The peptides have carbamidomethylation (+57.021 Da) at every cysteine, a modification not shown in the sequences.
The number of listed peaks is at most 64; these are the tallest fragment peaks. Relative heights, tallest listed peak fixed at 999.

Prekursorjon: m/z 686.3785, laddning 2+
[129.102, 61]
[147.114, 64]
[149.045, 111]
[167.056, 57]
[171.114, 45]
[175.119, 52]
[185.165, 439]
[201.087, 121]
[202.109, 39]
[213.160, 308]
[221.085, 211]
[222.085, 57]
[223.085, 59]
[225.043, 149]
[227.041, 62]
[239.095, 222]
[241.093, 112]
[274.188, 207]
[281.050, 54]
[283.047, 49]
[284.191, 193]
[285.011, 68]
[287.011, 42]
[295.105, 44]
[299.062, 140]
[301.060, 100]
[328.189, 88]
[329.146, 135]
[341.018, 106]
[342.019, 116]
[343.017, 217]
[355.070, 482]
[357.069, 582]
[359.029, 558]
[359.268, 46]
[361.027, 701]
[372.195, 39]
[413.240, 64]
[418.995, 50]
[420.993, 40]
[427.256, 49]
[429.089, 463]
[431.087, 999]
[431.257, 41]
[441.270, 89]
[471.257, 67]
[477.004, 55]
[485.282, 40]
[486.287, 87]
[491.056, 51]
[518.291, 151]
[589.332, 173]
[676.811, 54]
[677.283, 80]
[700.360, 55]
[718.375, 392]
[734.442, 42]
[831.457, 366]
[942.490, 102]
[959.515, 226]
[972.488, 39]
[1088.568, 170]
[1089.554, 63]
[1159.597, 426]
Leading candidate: LVAEQIEASGGVAK (prob. 99%)
Modified residues: none | Formula: C59H102N16O21 | Calculated monoisotopic mass: 1370.7405 Da | Precursor error: +1.4 ppm | Intensity explained: 31% | Backbone bonds with an ion: 9 of 13 | Measured neutral mass: 1370.742 Da | Order taken from the database: L1-V2, G10-A13
Peaks accounted for: a2 (185.165), y12 (1159.597), y8 (718.375), y9 (831.457), b2 (213.160), y10 (959.515), y7 (589.332), y11 (1088.568), y6 (518.291), int(AEQ) (329.146), y10-NH3 (942.490), y10-H2O^2+ (471.257), b4 (413.240), y1 (147.114), y1-H2O (129.102), y8-H2O (700.360), y5 (431.257)

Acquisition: The proteins underwent trypsin digestion. For these measurements the instrument was LTQ Orbitrap Elite and fragmentation was done by HCD.